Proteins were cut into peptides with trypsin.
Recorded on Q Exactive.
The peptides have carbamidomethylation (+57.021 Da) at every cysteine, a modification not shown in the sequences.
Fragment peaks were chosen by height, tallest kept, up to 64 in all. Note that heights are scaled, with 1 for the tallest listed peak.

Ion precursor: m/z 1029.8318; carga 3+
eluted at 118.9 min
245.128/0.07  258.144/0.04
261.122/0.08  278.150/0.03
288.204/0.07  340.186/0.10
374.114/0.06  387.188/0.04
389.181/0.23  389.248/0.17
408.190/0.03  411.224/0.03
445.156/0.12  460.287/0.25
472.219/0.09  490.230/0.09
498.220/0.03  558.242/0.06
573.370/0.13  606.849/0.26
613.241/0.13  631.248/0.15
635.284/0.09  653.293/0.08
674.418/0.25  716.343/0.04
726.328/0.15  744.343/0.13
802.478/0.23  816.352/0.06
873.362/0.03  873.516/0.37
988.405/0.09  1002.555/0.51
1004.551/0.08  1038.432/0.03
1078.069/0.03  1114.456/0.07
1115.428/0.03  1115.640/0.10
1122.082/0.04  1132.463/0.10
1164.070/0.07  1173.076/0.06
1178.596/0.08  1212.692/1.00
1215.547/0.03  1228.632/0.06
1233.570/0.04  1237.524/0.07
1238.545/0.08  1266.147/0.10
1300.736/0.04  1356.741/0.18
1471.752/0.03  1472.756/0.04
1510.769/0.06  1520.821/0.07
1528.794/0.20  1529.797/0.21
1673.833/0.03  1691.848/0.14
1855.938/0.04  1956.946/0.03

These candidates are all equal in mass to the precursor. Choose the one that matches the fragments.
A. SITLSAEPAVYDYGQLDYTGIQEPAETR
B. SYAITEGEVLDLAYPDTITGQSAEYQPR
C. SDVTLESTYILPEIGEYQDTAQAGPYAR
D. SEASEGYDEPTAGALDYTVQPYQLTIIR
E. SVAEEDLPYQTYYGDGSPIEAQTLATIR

Answer: E, SVAEEDLPYQTYYGDGSPIEAQTLATIR. Matched b and y ion counts: 0 for A, 0 for B, 1 for C, 1 for D and 20 for E.

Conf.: very high
Matched peaks:
ion	m/z
b3	258.144
int. PY	261.122
y2	288.204
int. PIE	340.186
b4	387.188
int. PYQ	389.181
y3	389.248
int. PIEA	411.224
int. AEED	445.156
y4	460.287
int. PYQT	490.230
b5-H2O	498.220
y5	573.370
y11++	606.849
b6-H2O	613.241
b6	631.248
int. PYQTY	653.293
y6	674.418
a7	716.343
b7-H2O	726.328
b7	744.343
y7	802.478
int. PYQTYY	816.352
y8	873.516
y9	1002.555
y10	1115.640
y21-NH3++	1164.070
y11	1212.692
b11-H2O	1215.547
b11	1233.570
y13	1356.741
y14	1471.752
y14 isotope	1472.756
y15-H2O	1510.769
y15	1528.794
y15 isotope	1529.797
y16-H2O	1673.833
y16	1691.848